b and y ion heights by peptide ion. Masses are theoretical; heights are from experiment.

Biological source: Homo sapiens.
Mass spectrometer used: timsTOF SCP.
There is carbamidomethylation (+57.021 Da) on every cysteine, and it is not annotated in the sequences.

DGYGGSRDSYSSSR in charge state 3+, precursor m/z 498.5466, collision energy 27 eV
ion at 262.151, 118 "y2"
ion at 336.119, 90 "b3"
ion at 349.183, 115 "y3"
ion at 401.172, 97 "y7^2+"
ion at 436.215, 187 "y4"
ion at 479.223, 77 "y8^2+"
ion at 551.250, 272 "y10^2+"
ion at 579.760, 999 "y11^2+"
ion at 599.278, 115 "y5"
ion at 660.260, 82 "b13^2+"
ion at 661.292, 136 "y12^2+"
ion at 686.310, 36 "y6"
ion at 689.803, 180 "y13^2+"
ion at 801.337, 95 "y7"
ion at 895.354, 84 "b9"
ion at 1044.470, 62 "y9"

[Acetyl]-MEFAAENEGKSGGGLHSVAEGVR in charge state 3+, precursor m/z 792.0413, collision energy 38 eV
ion at 274.187, 227 "y2"
ion at 303.101, 309 "b2"
ion at 331.209, 636 "y3"
ion at 427.728, 999 "y8^2+"
ion at 450.169, 563 "b3"
ion at 521.206, 281 "b4"
ion at 531.289, 318 "y5"
ion at 613.318, 381 "y13^2+"
ion at 630.357, 527 "y6"
ion at 647.274, 191 "b12^2+"
ion at 717.389, 236 "y7"
ion at 770.397, 536 "y16^2+"
ion at 827.419, 681 "y17^2+"
ion at 854.448, 345 "y8"
ion at 891.940, 854 "y18^2+"
ion at 927.459, 463 "y19^2+"
ion at 964.372, 354 "b8"

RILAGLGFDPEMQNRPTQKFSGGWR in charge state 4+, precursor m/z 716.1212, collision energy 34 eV
ion at 227.660, 432 "b4^2+"
ion at 256.171, 174 "b5^2+"
ion at 270.192, 484 "b2"
ion at 341.224, 392 "b7^2+"
ion at 361.198, 258 "y2"
ion at 383.277, 523 "b3"
ion at 414.758, 305 "b8^2+"
ion at 419.222, 182 "y7^2+"
ion at 454.314, 274 "b4"
ion at 472.272, 218 "b9^2+"
ion at 475.241, 127 "y4"
ion at 511.335, 801 "b5"
ion at 520.798, 91 "b10^2+"
ion at 562.273, 317 "y5"
ion at 585.319, 186 "b11^2+"
ion at 624.419, 491 "b6"
ion at 650.840, 341 "b12^2+"
ion at 660.352, 329 "y11^2+"
ion at 681.441, 999 "b7"
ion at 709.342, 293 "y6"
ion at 717.373, 313 "y12^2+"
ion at 771.890, 281 "b14^2+"
ion at 781.403, 270 "y13^2+"
ion at 828.509, 123 "b8"
ion at 837.437, 194 "y7"
ion at 846.923, 329 "y14^2+"
ion at 849.941, 139 "b15^2+"
ion at 911.444, 83 "y15^2+"
ion at 943.536, 202 "b9"
ion at 948.991, 293 "b17^2+"
ion at 959.971, 341 "y16^2+"
ion at 1013.020, 166 "b18^2+"
ion at 1017.484, 274 "y17^2+"
ion at 1066.543, 95 "y9"
ion at 1169.631, 131 "b11"

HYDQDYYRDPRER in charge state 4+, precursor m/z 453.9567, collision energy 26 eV
ion at 230.635, 375 "y3^2+"
ion at 279.161, 999 "y4^2+"
ion at 301.130, 129 "b2"
ion at 304.162, 241 "y2"
ion at 416.156, 202 "b3"
ion at 460.263, 319 "y3"
ion at 496.257, 409 "y7^2+"
ion at 544.215, 134 "b4"
ion at 557.315, 142 "y4"
ion at 628.752, 452 "b9^2+"
ion at 659.242, 125 "b5"
ion at 672.342, 39 "y5"

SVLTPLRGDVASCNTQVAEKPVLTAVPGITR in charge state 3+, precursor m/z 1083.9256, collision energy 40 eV
ion at 543.325, 999 "y5"
ion at 1026.631, 359 "y10"
ion at 1027.557, 438 "y19^2+"
ion at 1109.631, 629 "b11"
ion at 1123.683, 404 "y11"

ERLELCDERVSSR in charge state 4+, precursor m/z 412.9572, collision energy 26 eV
ion at 286.151, 360 "b2"
ion at 349.183, 270 "y3"
ion at 367.201, 999 "y6^2+"
ion at 399.235, 443 "b3"
ion at 424.715, 556 "y7^2+"
ion at 448.251, 338 "y4"
ion at 504.730, 736 "y8^2+"
ion at 528.278, 593 "b4"
ion at 561.272, 466 "y9^2+"
ion at 601.285, 548 "b9^2+"

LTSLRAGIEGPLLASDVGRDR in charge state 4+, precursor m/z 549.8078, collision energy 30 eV
ion at 290.146, 282 "y2"
ion at 301.672, 735 "y5^2+"
ion at 302.171, 337 "b3"
ion at 350.211, 258 "b7^2+"
ion at 402.702, 434 "y7^2+"
ion at 438.220, 999 "y8^2+"
ion at 446.247, 182 "y3"
ion at 494.762, 455 "y9^2+"
ion at 499.785, 243 "b10^2+"
ion at 503.268, 140 "y4"
ion at 548.311, 252 "b11^2+"
ion at 551.304, 461 "y10^2+"
ion at 571.356, 97 "b5"
ion at 599.831, 392 "y11^2+"
ion at 602.337, 261 "y5"
ion at 628.341, 440 "y12^2+"
ion at 692.863, 191 "y13^2+"
ion at 699.415, 118 "b7"
ion at 749.405, 179 "y14^2+"
ion at 777.915, 143 "y15^2+"
ion at 804.396, 146 "y7"
ion at 812.499, 30 "b8"
ion at 813.434, 143 "y16^2+"
ion at 875.433, 185 "y8"
ion at 941.541, 55 "b9"
ion at 988.517, 27 "y9"
ion at 998.563, 276 "b10"
ion at 1095.616, 30 "b11"

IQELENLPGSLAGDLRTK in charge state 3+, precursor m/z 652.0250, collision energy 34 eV
ion at 242.150, 999 "b2"
ion at 371.193, 613 "b3"
ion at 380.719, 766 "y7^2+"
ion at 437.261, 890 "y8^2+"
ion at 480.777, 241 "y9^2+"
ion at 484.277, 226 "b4"
ion at 517.346, 561 "y4"
ion at 557.814, 802 "y11^2+"
ion at 613.319, 525 "b5"
ion at 614.356, 66 "y12^2+"
ion at 632.373, 372 "y5"
ion at 671.378, 255 "y13^2+"
ion at 689.394, 489 "y6"
ion at 727.362, 175 "b6"
ion at 735.899, 532 "y14^2+"
ion at 760.431, 328 "y7"
ion at 840.446, 416 "b7"
ion at 856.963, 430 "y16^2+"
ion at 873.515, 328 "y8"
ion at 904.481, 539 "b17^2+"
ion at 920.992, 780 "y17^2+"
ion at 960.547, 394 "y9"
ion at 994.520, 430 "b9"
ion at 1017.569, 372 "y10"
ion at 1114.621, 365 "y11"

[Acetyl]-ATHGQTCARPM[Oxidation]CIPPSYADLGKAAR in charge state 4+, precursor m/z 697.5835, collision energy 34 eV
ion at 246.156, 470 "y2"
ion at 251.658, 465 "y5^2+"
ion at 308.200, 407 "y6^2+"
ion at 317.193, 453 "y3"
ion at 352.162, 343 "b3"
ion at 365.714, 389 "y7^2+"
ion at 401.233, 761 "y8^2+"
ion at 409.183, 226 "b4"
ion at 445.288, 453 "y4"
ion at 482.764, 447 "y9^2+"
ion at 502.310, 923 "y5"
ion at 513.233, 407 "b9^2+"
ion at 526.280, 488 "y10^2+"
ion at 537.242, 256 "b5"
ion at 561.759, 459 "b10^2+"
ion at 574.807, 360 "y11^2+"
ion at 615.394, 511 "y6"
ion at 623.333, 999 "y12^2+"
ion at 635.277, 500 "b11^2+"
ion at 638.289, 279 "b6"
ion at 715.292, 296 "b12^2+"
ion at 730.421, 749 "y7"
ion at 771.834, 354 "b13^2+"
ion at 798.320, 134 "b7"
ion at 801.458, 476 "y8"
ion at 869.357, 401 "b8"
ion at 912.403, 221 "b16^2+"
ion at 964.521, 186 "y9"
ion at 993.935, 395 "b17^2+"
ion at 1051.553, 360 "y10"
ion at 1148.606, 470 "y11"

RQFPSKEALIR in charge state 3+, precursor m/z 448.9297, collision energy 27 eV
ion at 285.167, 734 "b2"
ion at 288.203, 907 "y2"
ion at 301.187, 571 "y5^2+"
ion at 401.287, 673 "y3"
ion at 408.751, 999 "y7^2+"
ion at 432.235, 214 "b3"
ion at 437.233, 459 "b7^2+"
ion at 472.324, 387 "y4"
ion at 472.751, 683 "b8^2+"
ion at 529.293, 897 "b9^2+"
ion at 601.367, 560 "y5"
ion at 616.320, 877 "b5"
ion at 729.462, 764 "y6"
ion at 744.415, 377 "b6"
ion at 816.494, 357 "y7"

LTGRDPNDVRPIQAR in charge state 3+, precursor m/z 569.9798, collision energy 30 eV
ion at 246.156, 70 "y2"
ion at 292.679, 22 "y5^2+"
ion at 374.215, 167 "y3"
ion at 420.264, 999 "y7^2+"
ion at 428.262, 54 "b4"
ion at 435.209, 185 "b8^2+"
ion at 477.778, 87 "y8^2+"
ion at 487.299, 42 "y4"
ion at 543.289, 195 "b5"
ion at 562.794, 105 "b10^2+"
ion at 583.325, 222 "y10^2+"
ion at 584.352, 155 "y5"
ion at 611.320, 153 "b11^2+"
ion at 640.839, 60 "y11^2+"
ion at 667.862, 111 "b12^2+"
ion at 718.889, 20 "y12^2+"
ion at 731.892, 109 "b13^2+"
ion at 747.400, 97 "y13^2+"
ion at 767.410, 111 "b14^2+"
ion at 869.411, 189 "b8"

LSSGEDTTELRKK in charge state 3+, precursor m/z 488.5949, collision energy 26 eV
ion at 495.783, 921 "y8^2+"
ion at 544.393, 688 "y4"
ion at 588.815, 856 "y10^2+"
ion at 632.331, 999 "y11^2+"
ion at 673.436, 337 "y5"
ion at 675.847, 649 "y12^2+"
ion at 774.483, 506 "y6"
ion at 875.531, 700 "y7"

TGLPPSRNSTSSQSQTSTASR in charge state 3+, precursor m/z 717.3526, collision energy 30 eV
ion at 272.160, 579 "b3"
ion at 333.188, 724 "y3"
ion at 369.213, 511 "b4"
ion at 419.207, 595 "y8^2+"
ion at 434.236, 297 "y4"
ion at 455.741, 519 "b9^2+"
ion at 483.236, 564 "y9^2+"
ion at 521.268, 999 "y5"
ion at 526.752, 450 "y10^2+"
ion at 549.781, 359 "b11^2+"
ion at 553.298, 320 "b6"
ion at 570.268, 633 "y11^2+"
ion at 622.315, 366 "y6"
ion at 657.326, 397 "b13^2+"
ion at 750.374, 381 "y7"
ion at 837.406, 236 "y8"
ion at 891.422, 244 "y17^2+"
ion at 910.474, 290 "b9"
ion at 939.949, 503 "y18^2+"
ion at 965.465, 76 "y9"
ion at 1098.554, 374 "b11"
ion at 1139.529, 320 "y11"

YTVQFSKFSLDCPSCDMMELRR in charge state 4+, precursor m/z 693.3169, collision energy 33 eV
ion at 265.118, 383 "b2"
ion at 418.217, 416 "y6^2+"
ion at 427.724, 791 "b7^2+"
ion at 444.304, 733 "y3"
ion at 475.731, 766 "y7^2+"
ion at 555.746, 999 "y8^2+"
ion at 599.262, 549 "y9^2+"
ion at 639.314, 325 "b5"
ion at 647.789, 791 "y10^2+"
ion at 727.804, 175 "y11^2+"
ion at 958.910, 366 "y15^2+"
ion at 1140.007, 491 "y18^2+"